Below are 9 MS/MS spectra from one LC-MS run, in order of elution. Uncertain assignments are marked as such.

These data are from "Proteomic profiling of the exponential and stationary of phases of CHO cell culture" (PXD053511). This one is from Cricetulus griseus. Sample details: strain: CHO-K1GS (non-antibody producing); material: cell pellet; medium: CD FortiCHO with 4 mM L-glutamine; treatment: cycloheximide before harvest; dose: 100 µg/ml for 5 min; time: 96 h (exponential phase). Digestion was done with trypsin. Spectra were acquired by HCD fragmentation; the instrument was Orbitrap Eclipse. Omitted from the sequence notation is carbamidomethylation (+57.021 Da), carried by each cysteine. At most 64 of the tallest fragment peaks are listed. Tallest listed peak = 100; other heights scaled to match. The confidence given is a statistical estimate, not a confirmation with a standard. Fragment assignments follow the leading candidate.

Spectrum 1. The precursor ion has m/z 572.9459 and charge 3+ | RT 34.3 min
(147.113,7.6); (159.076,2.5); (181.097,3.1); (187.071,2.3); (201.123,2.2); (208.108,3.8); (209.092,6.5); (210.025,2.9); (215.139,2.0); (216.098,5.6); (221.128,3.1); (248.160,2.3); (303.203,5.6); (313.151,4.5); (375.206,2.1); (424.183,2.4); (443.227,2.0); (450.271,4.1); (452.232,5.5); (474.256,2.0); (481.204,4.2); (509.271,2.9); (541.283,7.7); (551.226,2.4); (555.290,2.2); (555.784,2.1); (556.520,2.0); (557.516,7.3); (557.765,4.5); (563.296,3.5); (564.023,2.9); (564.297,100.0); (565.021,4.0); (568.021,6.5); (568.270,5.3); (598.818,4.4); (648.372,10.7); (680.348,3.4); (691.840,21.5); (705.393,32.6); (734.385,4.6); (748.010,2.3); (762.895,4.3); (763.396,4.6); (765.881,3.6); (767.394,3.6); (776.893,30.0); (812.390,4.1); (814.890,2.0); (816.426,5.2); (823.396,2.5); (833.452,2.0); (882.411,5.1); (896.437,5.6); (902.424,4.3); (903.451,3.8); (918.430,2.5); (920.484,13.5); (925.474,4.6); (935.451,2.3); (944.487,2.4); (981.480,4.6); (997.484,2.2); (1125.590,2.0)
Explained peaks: [(147.11, "y1"), (159.08, "a2"), (187.07, "b2"), (216.10, "a3"), (248.16, "y2"), (474.26, "y4"), (563.30, "y10++"), (598.82, "y11++"), (680.35, "y12++"), (765.88, "y14++"), (812.39, "y7"), (823.40, "y15++"), (925.47, "y8"), (1125.59, "y10")]
Putative IDs: {"AS[Formyl]GNYATVISHNPETK": 0.35, "[Formyl]-ASGNYATVISHNPETK": 0.05}
These differ only in where the modification sits.

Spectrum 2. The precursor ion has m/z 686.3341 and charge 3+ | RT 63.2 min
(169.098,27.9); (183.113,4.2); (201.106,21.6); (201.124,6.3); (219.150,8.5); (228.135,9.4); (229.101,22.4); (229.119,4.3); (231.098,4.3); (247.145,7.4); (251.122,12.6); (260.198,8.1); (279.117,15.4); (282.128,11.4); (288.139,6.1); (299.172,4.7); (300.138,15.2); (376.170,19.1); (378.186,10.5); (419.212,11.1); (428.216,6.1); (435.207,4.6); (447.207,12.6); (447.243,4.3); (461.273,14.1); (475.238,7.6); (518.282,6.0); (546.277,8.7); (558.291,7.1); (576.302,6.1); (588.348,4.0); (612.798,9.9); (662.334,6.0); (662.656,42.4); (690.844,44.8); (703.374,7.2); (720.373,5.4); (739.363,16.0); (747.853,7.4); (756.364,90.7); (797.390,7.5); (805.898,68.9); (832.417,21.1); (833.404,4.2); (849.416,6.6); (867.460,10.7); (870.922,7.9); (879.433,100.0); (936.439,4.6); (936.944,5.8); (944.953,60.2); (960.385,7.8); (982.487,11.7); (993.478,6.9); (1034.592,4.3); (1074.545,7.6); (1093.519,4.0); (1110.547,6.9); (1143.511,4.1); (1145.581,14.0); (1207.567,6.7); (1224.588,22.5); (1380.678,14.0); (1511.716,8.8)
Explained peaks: [(169.10, "b2"), (183.11, "int SL-H2O"), (201.11, "int PM-CO"), (201.12, "int SL"), (219.15, "int FV-CO"), (229.10, "int PM"), (247.15, "int FV"), (251.12, "int MF-CO"), (260.20, "y2"), (279.12, "int MF"), (282.13, "b3-H2O"), (288.14, "int VMG"), (300.14, "b3"), (376.17, "int PMF"), (378.19, "int MFV"), (419.21, "a4"), (435.21, "int FVMG"), (447.21, "b4"), (461.27, "y4"), (475.24, "int PMFV"), (518.28, "a5"), (546.28, "b5"), (558.29, "y5-H2O"), (576.30, "y5"), (612.80, "y10++"), (662.33, "y11++"), (662.66, "y17+++"), (690.84, "y12++"), (739.36, "y6"), (747.85, "y13-NH3++"), (756.36, "y13++"), (797.39, "y14-NH3++"), (805.90, "y14++"), (833.40, "b8"), (867.46, "y7"), (870.92, "y15-NH3++"), (879.43, "y15++"), (936.44, "y16-NH3++"), (936.94, "y16-NH3++ iso1"), (944.95, "y16++"), (982.49, "y8"), (993.48, "y17++"), (1093.52, "y9-NH3"), (1110.55, "y9"), (1207.57, "y10-NH3"), (1224.59, "y10"), (1380.68, "y12"), (1511.72, "y13")]
Putative IDs: {"APMFVMGVNQDKYDNSLK": 0.99}

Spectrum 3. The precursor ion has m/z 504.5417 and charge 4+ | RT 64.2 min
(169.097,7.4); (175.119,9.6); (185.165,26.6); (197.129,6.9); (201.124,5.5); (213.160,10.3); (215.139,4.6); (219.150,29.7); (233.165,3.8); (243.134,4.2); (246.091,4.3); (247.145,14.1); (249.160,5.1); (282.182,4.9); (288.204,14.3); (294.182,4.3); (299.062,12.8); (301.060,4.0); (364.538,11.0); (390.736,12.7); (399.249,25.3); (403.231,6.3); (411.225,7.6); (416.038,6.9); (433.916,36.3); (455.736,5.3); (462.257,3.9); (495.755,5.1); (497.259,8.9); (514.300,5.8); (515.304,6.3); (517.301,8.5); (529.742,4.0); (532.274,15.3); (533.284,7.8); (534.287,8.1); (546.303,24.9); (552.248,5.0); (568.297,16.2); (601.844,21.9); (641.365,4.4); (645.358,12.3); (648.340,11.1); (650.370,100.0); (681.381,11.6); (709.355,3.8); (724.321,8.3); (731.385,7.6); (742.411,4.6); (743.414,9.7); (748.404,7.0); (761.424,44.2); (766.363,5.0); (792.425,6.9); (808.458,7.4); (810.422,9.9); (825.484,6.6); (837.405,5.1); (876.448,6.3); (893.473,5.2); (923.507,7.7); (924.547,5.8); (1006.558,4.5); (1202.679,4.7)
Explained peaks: [(175.12, "y1"), (249.16, "b5++"), (294.18, "b3-NH3"), (364.54, "y10+++"), (462.26, "y8++"), (497.26, "y4"), (546.30, "y10++"), (568.30, "y5"), (681.38, "y6"), (808.46, "b8-NH3"), (810.42, "y7"), (825.48, "b8"), (923.51, "y8"), (924.55, "b9")]
Putative IDs: {"KIS[Dehydrated]SVQSIVPALEIANAHR": 0.45, "KISS[Dehydrated]VQSIVPALEIANAHR": 0.25, "KISSVQS[Dehydrated]IVPALEIANAHR": 0.15}
These differ only in where the modification sits.

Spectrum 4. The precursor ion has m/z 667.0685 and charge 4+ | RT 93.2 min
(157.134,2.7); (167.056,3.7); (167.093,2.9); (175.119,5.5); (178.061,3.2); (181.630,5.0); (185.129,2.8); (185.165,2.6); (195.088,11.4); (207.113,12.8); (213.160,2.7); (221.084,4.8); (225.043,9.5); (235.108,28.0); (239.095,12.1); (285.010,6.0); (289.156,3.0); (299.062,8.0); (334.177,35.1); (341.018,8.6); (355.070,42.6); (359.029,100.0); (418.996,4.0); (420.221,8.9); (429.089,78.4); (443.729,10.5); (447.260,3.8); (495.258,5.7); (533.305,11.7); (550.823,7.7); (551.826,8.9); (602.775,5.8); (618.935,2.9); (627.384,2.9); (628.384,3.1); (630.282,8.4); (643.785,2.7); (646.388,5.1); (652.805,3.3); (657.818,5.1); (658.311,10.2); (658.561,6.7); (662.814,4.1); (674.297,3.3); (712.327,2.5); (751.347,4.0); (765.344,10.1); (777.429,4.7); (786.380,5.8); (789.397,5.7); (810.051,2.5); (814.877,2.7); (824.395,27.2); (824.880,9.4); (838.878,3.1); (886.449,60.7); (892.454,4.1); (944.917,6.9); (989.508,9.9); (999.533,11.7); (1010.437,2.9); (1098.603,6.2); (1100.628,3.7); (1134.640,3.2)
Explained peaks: no assignments
Putative IDs: none found

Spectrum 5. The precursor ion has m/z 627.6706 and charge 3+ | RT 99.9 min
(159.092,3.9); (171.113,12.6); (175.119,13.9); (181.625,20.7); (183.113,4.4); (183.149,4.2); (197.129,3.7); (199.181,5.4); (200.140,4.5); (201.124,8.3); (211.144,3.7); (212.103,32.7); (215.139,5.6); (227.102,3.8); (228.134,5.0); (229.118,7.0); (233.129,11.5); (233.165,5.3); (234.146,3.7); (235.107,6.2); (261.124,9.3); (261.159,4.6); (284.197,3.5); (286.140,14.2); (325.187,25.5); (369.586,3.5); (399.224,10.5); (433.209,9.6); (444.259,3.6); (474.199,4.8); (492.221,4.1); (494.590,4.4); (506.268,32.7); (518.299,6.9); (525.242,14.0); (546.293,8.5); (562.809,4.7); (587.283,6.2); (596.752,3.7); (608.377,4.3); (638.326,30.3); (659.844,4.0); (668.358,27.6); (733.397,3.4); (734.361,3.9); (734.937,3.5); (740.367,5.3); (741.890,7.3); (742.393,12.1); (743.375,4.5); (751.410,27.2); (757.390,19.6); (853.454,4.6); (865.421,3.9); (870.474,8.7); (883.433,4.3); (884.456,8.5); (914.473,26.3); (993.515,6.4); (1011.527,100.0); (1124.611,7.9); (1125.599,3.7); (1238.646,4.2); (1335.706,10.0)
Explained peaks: [(171.11, "b2"), (183.15, "int LP-CO"), (200.14, "int NL-CO"), (201.12, "int LD-CO"), (211.14, "int LP"), (212.10, "int PN"), (228.13, "int NL"), (229.12, "int LD"), (233.13, "int PY-CO"), (261.12, "int PY"), (284.20, "b3"), (286.14, "int GLD"), (325.19, "int PNL"), (399.22, "b4"), (433.21, "int GLDF"), (474.20, "int DFPN"), (506.27, "y9++"), (518.30, "a5"), (525.24, "y5"), (546.29, "b5"), (562.81, "y10++"), (638.33, "y6"), (659.84, "y12-NH3++"), (668.36, "y12++"), (733.40, "y7-H2O"), (740.37, "b7-NH3"), (741.89, "y13++"), (742.39, "y13++ iso1"), (751.41, "y7"), (757.39, "b7"), (853.45, "b8-NH3"), (870.47, "b8"), (884.46, "y16++"), (914.47, "y8"), (993.52, "y9-H2O"), (1011.53, "y9"), (1124.61, "y10"), (1238.65, "y11"), (1335.71, "y12")]
Putative IDs: {"LGLDFPNLPYLID[Dehydrated]GSHK": 0.75, "LGLDFPNLPYLIDGS[Dehydrated]HK": 0.10}
These differ only in where the modification sits.

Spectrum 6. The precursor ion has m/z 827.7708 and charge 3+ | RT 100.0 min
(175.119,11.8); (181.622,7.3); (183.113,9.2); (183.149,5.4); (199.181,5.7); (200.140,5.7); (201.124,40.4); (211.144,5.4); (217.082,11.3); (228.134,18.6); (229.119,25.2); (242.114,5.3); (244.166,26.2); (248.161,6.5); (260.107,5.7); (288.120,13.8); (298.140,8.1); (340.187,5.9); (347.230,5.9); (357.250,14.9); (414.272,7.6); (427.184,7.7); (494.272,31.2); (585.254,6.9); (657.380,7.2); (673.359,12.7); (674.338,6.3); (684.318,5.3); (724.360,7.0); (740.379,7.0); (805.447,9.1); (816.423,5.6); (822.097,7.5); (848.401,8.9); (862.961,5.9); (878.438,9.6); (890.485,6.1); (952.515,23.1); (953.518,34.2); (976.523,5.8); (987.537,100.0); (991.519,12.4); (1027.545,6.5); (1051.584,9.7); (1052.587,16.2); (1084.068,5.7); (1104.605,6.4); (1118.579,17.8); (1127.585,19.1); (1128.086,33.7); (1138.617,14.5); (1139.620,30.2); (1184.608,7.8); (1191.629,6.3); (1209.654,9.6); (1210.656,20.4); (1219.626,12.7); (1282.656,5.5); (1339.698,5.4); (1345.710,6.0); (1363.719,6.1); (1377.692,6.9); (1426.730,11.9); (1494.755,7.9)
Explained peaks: no assignments
Putative IDs: not identified

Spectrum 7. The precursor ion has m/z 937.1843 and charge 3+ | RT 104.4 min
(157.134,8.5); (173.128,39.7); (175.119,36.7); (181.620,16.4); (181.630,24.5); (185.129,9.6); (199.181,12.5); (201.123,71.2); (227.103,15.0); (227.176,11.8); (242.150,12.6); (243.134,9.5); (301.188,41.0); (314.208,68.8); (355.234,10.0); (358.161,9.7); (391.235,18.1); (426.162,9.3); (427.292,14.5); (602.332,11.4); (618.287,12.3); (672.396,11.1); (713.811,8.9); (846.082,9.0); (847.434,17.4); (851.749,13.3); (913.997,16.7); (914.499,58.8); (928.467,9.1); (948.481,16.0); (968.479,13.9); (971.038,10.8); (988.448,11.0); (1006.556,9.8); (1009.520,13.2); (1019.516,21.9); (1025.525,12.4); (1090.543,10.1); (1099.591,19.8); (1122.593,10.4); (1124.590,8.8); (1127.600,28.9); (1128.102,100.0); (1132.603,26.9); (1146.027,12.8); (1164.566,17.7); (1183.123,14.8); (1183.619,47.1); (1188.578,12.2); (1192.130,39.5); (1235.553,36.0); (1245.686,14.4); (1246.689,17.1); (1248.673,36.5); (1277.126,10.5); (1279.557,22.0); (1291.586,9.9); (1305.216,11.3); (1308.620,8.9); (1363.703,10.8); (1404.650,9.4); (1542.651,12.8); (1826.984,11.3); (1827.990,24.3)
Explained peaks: [(173.13, "a2"), (201.12, "b2"), (301.19, "y3"), (314.21, "b3"), (355.23, "int LLQ"), (427.29, "b4"), (602.33, "y6"), (847.43, "y9"), (914.00, "y18++"), (914.50, "y18++ iso1"), (948.48, "y10"), (1019.52, "y11"), (1127.60, "y23++"), (1128.10, "y23++ iso1"), (1132.60, "y12"), (1183.12, "y24-NH3++"), (1183.62, "y24-NH3++ iso1"), (1245.69, "y13"), (1246.69, "y13 iso1"), (1826.98, "y18"), (1827.99, "y18 iso1")]
Putative IDs: {"TVLLQGGEALPFSHLILATGSTGPFPGK as its M+1 isotope": 0.85, "TVLLQ[Deamidated]GGEALPFSHLILATGSTGPFPGK": 0.05}
Deamidation and a 13C precursor both add about 1 Da.

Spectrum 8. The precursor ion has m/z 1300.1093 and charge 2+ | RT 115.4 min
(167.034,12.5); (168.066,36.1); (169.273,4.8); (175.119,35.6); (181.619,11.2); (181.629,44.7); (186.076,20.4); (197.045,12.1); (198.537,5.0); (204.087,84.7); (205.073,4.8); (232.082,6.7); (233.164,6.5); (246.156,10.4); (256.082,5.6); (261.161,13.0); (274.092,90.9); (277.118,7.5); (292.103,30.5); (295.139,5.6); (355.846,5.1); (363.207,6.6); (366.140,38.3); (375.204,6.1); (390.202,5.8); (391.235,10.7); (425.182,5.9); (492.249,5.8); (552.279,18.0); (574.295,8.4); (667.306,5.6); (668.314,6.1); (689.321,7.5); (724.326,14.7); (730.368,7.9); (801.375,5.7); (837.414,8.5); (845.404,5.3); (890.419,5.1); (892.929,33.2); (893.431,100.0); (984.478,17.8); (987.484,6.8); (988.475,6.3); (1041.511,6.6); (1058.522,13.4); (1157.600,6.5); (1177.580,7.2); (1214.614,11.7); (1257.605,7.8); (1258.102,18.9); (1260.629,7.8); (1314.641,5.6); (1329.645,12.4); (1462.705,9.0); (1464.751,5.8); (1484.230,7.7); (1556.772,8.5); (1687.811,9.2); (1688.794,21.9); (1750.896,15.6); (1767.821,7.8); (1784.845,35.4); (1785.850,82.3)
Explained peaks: [(175.12, "y1"), (233.16, "a2"), (261.16, "b2"), (390.20, "b3"), (425.18, "int YGGF"), (552.28, "y4"), (667.31, "b6"), (724.33, "y6"), (837.41, "y7"), (893.43, "y15++"), (984.48, "y8"), (1260.63, "y10"), (1462.71, "y12"), (1688.79, "y14"), (1767.82, "y15-H2O"), (1785.85, "y15")]
Putative IDs: {"LFEYGGFPPESN[Deamidated]YLFLGDYVDR": 0.95}

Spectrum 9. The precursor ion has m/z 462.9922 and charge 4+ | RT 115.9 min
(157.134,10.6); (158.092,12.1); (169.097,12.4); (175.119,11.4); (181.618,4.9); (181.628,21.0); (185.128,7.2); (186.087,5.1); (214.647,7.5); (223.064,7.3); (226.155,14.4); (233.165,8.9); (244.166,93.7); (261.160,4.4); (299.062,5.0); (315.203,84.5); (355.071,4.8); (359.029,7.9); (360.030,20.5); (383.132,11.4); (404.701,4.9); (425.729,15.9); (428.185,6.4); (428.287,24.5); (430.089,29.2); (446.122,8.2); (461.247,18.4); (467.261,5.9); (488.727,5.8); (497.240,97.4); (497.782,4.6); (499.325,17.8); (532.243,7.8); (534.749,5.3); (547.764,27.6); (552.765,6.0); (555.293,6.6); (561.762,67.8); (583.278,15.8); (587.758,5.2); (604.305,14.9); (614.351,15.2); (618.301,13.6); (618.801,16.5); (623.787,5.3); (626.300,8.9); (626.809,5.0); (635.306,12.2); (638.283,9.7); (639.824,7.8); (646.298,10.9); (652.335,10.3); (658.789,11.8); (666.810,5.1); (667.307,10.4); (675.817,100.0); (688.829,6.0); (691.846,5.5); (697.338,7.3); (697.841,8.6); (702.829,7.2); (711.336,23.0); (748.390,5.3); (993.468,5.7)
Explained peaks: [(158.09, "a2"), (186.09, "b2"), (214.65, "y4++"), (226.16, "y2-H2O"), (244.17, "y2"), (315.20, "y3"), (428.29, "y4"), (467.26, "b5"), (499.33, "y5"), (552.77, "y10-H2O++"), (614.35, "y6"), (626.30, "y11-H2O++"), (635.31, "y11++"), (691.85, "y12++"), (748.39, "y13++"), (993.47, "b9")]
Putative IDs: {"NAPAIIFIDELDAIAPK with a calcium ion in place of two protons (+37.947 Da) (unlocalised)": 0.90}